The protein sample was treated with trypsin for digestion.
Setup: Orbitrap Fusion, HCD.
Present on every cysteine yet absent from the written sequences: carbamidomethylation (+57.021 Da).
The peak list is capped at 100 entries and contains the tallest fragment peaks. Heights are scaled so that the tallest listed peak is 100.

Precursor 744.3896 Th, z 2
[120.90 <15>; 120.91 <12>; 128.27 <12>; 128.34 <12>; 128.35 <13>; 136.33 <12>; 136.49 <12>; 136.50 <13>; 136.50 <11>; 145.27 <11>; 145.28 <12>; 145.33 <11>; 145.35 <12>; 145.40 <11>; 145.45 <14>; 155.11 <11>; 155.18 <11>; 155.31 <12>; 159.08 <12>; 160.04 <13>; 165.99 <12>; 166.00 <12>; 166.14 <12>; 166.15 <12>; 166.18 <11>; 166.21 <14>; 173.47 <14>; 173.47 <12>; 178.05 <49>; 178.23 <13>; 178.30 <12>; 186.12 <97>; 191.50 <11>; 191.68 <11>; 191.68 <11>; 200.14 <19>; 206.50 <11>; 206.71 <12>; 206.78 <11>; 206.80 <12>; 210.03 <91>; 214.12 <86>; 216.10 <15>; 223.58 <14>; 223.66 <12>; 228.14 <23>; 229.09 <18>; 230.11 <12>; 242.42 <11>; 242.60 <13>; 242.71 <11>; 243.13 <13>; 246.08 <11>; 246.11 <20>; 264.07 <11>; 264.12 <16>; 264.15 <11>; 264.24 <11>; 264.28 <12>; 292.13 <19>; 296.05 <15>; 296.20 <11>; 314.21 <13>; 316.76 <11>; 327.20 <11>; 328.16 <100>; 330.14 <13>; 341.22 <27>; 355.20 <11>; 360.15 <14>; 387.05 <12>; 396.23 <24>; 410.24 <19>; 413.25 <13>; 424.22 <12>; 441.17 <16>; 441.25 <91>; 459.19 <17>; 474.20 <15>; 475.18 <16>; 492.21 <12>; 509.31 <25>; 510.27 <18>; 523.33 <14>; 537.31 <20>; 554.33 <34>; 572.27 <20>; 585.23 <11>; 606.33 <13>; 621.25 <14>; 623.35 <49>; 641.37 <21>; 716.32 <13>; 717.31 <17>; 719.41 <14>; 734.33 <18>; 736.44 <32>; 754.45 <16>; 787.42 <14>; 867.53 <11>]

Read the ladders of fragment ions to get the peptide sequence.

For precursor m/z 744.3896 and charge 2+: neutral mass 1486.765 Da.

y series, reading in from the C-terminus, initial value water plus a proton (19.018):
y ion 264.12: +245.10 = possibly M + N
y ion 492.21: +228.09 = possibly M + P, or N + N
y ion 621.25: +129.04 = E
y ion 734.33: +113.08 = L/I
Remaining mass between the last y ion and MH+: 753.44 = a stretch that the mass alone does not identify

Here is the b series, read from the N-terminus and starting from a proton (1.007):
b2 214.12: +213.11 = possibly G + R, or N + V
b3 328.16: +114.04 = N
b4 441.25: +113.09 = L/I
b5 554.33: +113.08 = L/I
b6 641.37: +87.04 = S
b7 754.45: +113.08 = L/I
b8 867.53: +113.08 = L/I

What the steps support is <gap 213.11>NLLSLLE<gap 228.09><gap 245.10>; they leave the rest open. L = Leu or Ile.

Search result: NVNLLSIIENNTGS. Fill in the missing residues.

- NV: calculated 213.111, observed 213.11
- NN: calculated 228.086, observed 228.09
- TGS: calculated 245.101, observed 245.10
The peptide's calculated mass is 1486.763 Da.

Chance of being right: 99%
Peak assignments:
a2	186.12
b2	214.12
y3-H2O	246.11
y3	264.12
int. LLS-H2O	296.20
int. LLS	314.21
int. VNL	327.20
b3	328.16
int. NNT	330.14
int. NLL	341.22
y4-H2O	360.15
a4	413.25
b4-NH3	424.22
b4	441.25
int. ENNT	459.19
y5-H2O	474.20
y5-NH3	475.18
y5	492.21
b5-NH3	537.31
b5	554.33
y6	621.25
b6-H2O	623.35
b6	641.37
y7-H2O	716.32
y7-NH3	717.31
y7	734.33
b7-H2O	736.44
b7	754.45
b8	867.53